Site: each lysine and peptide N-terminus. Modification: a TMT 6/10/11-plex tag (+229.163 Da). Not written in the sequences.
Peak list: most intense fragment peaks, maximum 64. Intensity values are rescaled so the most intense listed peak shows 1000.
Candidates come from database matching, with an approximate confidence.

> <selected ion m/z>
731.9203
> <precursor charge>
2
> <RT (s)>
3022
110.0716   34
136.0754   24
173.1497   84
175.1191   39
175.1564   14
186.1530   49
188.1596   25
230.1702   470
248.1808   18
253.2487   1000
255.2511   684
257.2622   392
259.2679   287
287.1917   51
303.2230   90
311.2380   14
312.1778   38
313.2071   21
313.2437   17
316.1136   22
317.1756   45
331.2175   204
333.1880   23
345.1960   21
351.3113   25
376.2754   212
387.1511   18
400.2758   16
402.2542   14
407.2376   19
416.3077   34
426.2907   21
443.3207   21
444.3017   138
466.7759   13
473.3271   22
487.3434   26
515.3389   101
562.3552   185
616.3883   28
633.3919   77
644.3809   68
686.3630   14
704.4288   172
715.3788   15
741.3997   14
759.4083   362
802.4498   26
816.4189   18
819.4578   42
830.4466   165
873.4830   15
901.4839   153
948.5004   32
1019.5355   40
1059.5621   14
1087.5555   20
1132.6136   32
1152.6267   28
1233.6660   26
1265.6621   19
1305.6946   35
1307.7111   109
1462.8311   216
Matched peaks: y1 +K at 376.2754 | y2 +W at 562.3552 | y3 +A at 633.3919 | y4 +A at 704.4288 | y5 +D at 819.4578 | y6 +E at 948.5004 | y7 +A at 1019.5355 | y8 +L at 1132.6136 | b1 +T at 331.2175 | b2 +L at 444.3017 | b3 +A at 515.3389 | b4 +E at 644.3809 | b5 +D at 759.4083 | b6 +A at 830.4466 | b7 +A at 901.4839 | b8 +W at 1087.5555 | b2-H2O at 426.2907 | b5-H2O at 741.3997 | a1 at 303.2230 | a2 at 416.3077 | a3 at 487.3434 | a4 at 616.3883 | a6 at 802.4498 | a7 at 873.4830 | a8 at 1059.5621 | precursor at 1462.8311 | int AED at 316.1136 | int AEDA at 387.1511 | tag ion at 230.1702
Call: TLAEDAAWK [0.99]
Chemical formula: C61[13C]8H109N13[15N]2O19
Precursor mass error: +1.9 ppm
Bond coverage: 8 of 8
Protein match: NAD-dependent epimerase/dehydratase domain-containing protein (KIW84_010005, A0A9D5B967)
Measured neutral mass: 1461.826 Da
Stretches of unproven order: none

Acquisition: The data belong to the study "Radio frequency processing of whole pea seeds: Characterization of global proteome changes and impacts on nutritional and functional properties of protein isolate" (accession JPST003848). The sample comes from Lathyrus oleraceus subsp. oleraceus. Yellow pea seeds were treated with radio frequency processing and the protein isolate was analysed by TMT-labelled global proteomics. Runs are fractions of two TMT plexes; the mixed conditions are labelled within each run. Sample conditions: material: seed protein isolate. Protein cleavage by trypsin. Acquisition instrument: Q Exactive.